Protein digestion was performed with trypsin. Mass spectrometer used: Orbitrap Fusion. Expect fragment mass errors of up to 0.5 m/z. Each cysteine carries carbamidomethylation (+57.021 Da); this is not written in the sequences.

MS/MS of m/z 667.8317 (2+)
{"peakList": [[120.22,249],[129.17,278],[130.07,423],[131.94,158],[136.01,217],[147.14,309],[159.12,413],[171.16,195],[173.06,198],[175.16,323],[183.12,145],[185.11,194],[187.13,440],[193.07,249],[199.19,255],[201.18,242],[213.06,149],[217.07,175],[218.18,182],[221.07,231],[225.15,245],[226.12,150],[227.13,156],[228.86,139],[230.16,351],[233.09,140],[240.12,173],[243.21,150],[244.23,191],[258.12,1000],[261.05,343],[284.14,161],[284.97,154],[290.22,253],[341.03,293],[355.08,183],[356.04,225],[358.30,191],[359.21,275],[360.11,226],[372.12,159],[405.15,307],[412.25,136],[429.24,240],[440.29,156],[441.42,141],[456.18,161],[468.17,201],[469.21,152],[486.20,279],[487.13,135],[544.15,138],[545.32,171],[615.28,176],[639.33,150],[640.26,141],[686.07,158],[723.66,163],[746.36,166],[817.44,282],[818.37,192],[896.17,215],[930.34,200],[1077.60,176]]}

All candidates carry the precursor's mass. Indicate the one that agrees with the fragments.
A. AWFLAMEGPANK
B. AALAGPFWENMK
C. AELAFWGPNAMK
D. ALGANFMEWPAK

Answer: A
b and y ions with a match: 11 for A, 1 for B, 2 for C and 3 for D.

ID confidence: 0.99
Peak labels:
120.22 F immonium
129.17 y1-H2O
130.07 y1-NH3
147.14 y1
159.12 W immonium
230.16 a2
240.12 b2-H2O
243.21 y2-H2O
258.12 b2
261.05 y2
405.15 b3
412.25 y4-NH3
429.24 y4
468.17 y5-H2O
486.20 y5
615.28 y6
746.36 y7
817.44 y8
818.37 y8 isotope
930.34 y9
1077.60 y10